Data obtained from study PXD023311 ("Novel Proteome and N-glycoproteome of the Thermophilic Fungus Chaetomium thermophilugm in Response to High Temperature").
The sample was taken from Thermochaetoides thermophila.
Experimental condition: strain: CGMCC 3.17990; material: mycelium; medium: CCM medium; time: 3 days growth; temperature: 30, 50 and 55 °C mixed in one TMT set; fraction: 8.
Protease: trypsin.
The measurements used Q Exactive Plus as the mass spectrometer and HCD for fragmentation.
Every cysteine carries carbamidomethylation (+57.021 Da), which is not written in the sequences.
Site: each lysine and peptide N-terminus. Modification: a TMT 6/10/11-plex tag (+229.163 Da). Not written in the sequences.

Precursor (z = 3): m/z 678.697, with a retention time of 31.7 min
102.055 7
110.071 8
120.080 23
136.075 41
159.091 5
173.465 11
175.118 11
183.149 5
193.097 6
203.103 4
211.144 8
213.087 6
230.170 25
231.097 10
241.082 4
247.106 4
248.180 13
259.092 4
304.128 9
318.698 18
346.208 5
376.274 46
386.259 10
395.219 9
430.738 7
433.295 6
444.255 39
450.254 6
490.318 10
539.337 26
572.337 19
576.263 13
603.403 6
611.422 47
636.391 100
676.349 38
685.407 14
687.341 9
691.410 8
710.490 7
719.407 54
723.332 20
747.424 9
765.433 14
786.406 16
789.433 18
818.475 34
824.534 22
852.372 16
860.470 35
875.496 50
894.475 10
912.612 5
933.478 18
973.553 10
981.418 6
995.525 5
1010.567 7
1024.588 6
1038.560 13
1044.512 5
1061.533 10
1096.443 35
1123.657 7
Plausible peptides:
1. GYPEIALQFVQDPATR (99%)
Formula: C90[13C]4H145N22[15N]O27
Monoisotopic mass: 2033.0785 Da
Backbone bonds with an ion: 10 of 15
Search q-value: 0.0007
Neutral mass: 2033.069 Da
Order not shown by the fragments: G1-Y2, P3-E4, Q11-D12, P13-T15
Marked peaks: 136.075 = immonium Y, 444.255 = y4, 676.349 = b4, 860.470 = b6, 230.170 = intact tag, 120.080 = immonium F, 789.433 = b5, 933.478 = y8, 786.406 = y7, 175.118 = y1, 973.553 = b7, 1061.533 = y9, 687.341 = y6, 102.055 = immonium E, 450.254 = b2, 1044.512 = y9-17
Likely interfering peptide: GVWFVGYTEEPYK (3+, m/z 678.36): 376.274 = y1, 386.259 = b2, 539.337 = y2, 572.337 = b3, 636.391 = y3, 719.407 = b4, 765.433 = y4, 818.475 = b5, 875.496 = b6, 894.475 = y5, 995.525 = y6, 1038.560 = b7